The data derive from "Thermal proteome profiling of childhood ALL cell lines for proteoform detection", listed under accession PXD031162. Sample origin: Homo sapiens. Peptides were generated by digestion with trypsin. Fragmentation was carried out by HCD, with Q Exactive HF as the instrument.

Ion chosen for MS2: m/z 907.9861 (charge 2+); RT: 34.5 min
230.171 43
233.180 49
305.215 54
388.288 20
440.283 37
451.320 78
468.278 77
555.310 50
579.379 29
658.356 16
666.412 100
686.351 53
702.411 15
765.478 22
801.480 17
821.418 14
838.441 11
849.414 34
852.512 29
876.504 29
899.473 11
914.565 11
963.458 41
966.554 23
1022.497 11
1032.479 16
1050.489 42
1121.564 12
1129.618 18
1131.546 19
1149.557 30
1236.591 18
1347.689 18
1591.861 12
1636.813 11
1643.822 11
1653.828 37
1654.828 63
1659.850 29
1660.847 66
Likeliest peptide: (tmtpro)-YSMYNSVSQK(tmtpro) (very strong, 99%)
Mods: a TMTpro tag on the N-terminus and a TMTpro tag on K10
Formula: C68[13C]14H129N15[15N]4O24S
Matched intensity: 67%
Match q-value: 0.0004
Source protein: Cap-specific mRNA (nucleoside-2'-O-)-methyltransferase 1 (CMTR1, Q8N1G2)
Residues: 84-93
Organism: Homo sapiens
Neutral mass: 1813.958 Da
Residues whose order the peaks leave open: none
Ions assigned: {"451.320": "y1", "579.379": "y2", "666.412": "y3", "765.478": "y4", "852.512": "y5", "966.554": "y6", "1129.618": "y7", "1347.689": "y9", "468.278": "b1", "555.310": "b2", "686.351": "b3", "849.414": "b4", "963.458": "b5", "1050.489": "b6", "1149.557": "b7", "1236.591": "b8", "1032.479": "b6-H2O", "1131.546": "b7-H2O", "440.283": "a1", "658.356": "a3", "821.418": "a4", "1022.497": "a6", "1121.564": "a7", "899.473": "parent-NH3²⁺", "305.215": "intact tag"}